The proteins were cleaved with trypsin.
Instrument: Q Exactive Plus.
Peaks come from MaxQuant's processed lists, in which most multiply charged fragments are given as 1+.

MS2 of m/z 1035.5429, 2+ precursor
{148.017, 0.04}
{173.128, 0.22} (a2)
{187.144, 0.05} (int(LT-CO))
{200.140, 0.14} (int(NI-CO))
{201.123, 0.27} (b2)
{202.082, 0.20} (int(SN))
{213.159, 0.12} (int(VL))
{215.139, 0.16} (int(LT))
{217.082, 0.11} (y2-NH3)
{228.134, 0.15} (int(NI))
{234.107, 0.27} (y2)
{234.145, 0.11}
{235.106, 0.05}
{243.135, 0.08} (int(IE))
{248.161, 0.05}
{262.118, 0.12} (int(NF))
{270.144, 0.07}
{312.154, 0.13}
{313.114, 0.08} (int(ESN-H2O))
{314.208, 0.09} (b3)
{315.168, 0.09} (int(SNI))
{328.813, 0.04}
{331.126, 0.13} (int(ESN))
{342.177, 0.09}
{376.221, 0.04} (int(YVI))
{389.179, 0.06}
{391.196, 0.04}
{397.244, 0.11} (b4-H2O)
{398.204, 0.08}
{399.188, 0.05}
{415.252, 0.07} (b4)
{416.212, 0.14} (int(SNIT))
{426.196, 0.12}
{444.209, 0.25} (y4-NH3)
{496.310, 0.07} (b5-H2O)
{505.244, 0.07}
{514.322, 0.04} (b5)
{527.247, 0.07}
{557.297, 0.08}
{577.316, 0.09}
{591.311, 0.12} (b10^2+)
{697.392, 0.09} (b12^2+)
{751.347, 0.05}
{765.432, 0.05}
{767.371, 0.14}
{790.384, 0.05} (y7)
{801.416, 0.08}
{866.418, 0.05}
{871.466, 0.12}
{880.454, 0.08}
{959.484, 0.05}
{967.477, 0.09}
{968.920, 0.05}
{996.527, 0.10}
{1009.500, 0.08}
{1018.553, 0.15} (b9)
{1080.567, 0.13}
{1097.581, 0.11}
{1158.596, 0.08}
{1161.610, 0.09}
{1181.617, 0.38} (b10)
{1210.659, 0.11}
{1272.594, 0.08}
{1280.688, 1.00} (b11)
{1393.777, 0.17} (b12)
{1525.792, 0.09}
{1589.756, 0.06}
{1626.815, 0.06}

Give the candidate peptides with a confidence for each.
TVLTVDKNFYVIESNITN - 0.99

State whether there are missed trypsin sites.
The count is 1, after K7.

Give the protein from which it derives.
Peptidase family M1, membrane alanine aminopeptidase (Fjoh_2868, A5FFX2), residues 534 to 551.

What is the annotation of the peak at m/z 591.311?
mz=591.311; ion=b10^2+; description=the first 10 residues (TVLTVDKNFY), charge 2+

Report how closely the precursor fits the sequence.
The mass error is +1.5 ppm, as the calculated m/z is 1035.5413.